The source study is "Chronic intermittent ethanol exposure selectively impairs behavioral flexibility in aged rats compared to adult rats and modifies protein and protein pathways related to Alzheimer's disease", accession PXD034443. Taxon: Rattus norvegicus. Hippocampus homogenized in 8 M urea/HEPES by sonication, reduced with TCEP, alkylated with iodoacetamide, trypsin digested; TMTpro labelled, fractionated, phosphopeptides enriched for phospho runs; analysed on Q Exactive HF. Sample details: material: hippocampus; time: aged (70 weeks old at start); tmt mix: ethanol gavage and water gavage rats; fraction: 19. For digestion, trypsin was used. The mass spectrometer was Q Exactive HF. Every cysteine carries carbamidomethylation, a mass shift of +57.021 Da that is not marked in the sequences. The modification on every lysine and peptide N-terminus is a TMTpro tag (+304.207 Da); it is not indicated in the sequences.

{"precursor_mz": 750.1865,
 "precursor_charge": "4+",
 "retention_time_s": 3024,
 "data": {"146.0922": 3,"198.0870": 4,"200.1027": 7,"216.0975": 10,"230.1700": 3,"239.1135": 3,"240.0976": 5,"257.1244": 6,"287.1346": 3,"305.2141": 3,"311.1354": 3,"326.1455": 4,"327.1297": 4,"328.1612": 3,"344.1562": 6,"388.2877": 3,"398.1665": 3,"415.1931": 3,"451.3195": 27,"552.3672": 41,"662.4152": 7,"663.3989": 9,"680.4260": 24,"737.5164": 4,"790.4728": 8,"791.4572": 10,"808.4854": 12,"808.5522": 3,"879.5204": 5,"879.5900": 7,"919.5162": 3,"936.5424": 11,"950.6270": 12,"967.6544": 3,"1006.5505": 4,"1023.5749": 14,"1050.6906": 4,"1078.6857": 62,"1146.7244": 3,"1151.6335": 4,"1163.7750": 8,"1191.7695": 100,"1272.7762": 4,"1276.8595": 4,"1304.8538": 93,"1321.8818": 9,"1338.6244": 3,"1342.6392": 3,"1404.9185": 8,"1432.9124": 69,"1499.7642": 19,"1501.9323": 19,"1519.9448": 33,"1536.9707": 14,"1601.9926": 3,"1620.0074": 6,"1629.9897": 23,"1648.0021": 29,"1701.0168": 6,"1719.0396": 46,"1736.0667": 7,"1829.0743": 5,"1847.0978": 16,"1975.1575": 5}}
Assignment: KAAAQLLQSQAQQSGAQQTK (99%)
Molecular formula: C110[13C]21H224N32[15N]6O40; Calculated monoisotopic mass: 2996.7189 Da; Matched intensity: 89%; Bond coverage: 19 of 19; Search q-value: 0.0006; Organism: Rattus norvegicus; Observed mass: 2996.717 Da; Stretches of unproven order: none
Peak annotations: 198.09 = int. QS-H2O | 200.10 = int. AQ | 216.10 = int. QS | 257.12 = int. QQ | 287.13 = int. SQA | 305.21 = whole tag | 326.15 = int. QSQ-H2O | 328.16 = int. QAQ | 344.16 = int. QSQ | 415.19 = int. QSQA | 451.32 = y1 | 552.37 = y2 | 662.42 = y3-H2O | 663.40 = y3-NH3 | 680.43 = y3 | 737.52 = b1 | 790.47 = y4-H2O | 791.46 = y4-NH3 | 808.49 = y4 | 808.55 = b2 | 879.52 = y5 | 879.59 = b3 | 919.52 = y6-NH3 | 936.54 = y6 | 950.63 = b4 | 1006.55 = y7-NH3 | 1023.57 = y7 | 1050.69 = a5 | 1078.69 = b5 | 1151.63 = y8 | 1163.78 = a6 | 1191.77 = b6 | 1276.86 = a7 | 1304.85 = b7 | 1404.92 = a8 | 1432.91 = b8 | 1501.93 = b9-H2O | 1519.94 = b9 | 1620.01 = a10 | 1629.99 = b10-H2O | 1648.00 = b10 | 1701.02 = b11-H2O | 1719.04 = b11 | 1829.07 = b12-H2O | 1847.10 = b12 | 1975.16 = b13